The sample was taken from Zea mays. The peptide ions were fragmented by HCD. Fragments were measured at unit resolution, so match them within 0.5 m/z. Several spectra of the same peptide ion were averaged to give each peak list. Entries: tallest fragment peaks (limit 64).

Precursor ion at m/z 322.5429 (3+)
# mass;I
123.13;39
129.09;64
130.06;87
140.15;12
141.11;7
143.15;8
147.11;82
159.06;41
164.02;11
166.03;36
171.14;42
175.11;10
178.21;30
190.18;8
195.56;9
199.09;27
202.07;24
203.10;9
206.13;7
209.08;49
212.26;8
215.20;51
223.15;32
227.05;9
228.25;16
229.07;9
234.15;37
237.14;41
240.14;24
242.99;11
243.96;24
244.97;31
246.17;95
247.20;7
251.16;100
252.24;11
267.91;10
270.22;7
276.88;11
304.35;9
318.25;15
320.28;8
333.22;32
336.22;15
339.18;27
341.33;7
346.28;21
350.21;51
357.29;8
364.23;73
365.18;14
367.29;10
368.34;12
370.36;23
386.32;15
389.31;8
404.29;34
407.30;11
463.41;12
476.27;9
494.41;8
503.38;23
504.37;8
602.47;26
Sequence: LLHVVASVK
Match confidence: 99%
Mods: none
Elemental formula: C45H80N12O11
Monoisotopic mass: 964.6070 Da
Share of listed intensity explained: 30%
Bond coverage: 7 of 8
Assignments: y1-H2O 129.09, y1 147.11, y2 246.17, y3 333.22, a3 336.22, b3 364.23, b3 13C 365.18, y7^2+ 370.36, y4 404.29, y5 503.38, y5 13C 504.37, y6 602.47